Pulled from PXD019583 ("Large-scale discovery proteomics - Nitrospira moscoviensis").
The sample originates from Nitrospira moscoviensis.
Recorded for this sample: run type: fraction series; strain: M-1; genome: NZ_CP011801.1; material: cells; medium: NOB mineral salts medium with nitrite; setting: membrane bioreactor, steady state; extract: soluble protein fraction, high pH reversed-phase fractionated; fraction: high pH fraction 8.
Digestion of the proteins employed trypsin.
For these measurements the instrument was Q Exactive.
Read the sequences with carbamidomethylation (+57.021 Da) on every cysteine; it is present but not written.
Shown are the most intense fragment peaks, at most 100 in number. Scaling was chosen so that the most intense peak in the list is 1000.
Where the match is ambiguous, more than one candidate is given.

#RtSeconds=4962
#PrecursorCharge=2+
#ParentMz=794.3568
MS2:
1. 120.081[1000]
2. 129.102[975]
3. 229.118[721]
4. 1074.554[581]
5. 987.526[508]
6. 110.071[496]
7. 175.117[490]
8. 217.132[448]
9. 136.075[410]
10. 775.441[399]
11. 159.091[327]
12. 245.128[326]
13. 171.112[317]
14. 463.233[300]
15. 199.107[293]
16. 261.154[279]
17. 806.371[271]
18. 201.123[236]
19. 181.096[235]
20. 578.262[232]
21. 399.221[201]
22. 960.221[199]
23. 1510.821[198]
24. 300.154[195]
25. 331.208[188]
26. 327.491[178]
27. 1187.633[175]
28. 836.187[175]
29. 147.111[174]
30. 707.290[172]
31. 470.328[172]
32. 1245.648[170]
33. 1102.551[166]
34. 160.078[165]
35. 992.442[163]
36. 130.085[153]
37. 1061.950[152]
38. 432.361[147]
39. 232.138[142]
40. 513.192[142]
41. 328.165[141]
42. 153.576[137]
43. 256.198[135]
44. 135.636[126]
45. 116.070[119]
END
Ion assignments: y1 +K = 147.111; y2 +N = 261.154; y4 +MA = 463.233; y5 +D = 578.262; y6 +E = 707.290; y7 +V = 806.371; y8 +W = 992.442; b2 +FP = 245.128; y1-H2O = 129.102; y1-NH3 = 130.085; b3-H2O = 328.165; a2 = 217.132; Imm-F = 120.081; Imm-Y = 136.075; Imm-W = 159.091
Best candidate: FPTYSWVEDMANK - 0.99
Modified residues: none; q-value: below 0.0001; Protein: Uncharacterized protein (NITMOv2_3627, A0A0K2GGQ6); Protein positions: 282-294; Residues the ladder does not order: F1-P2, T3-S5, M10-A11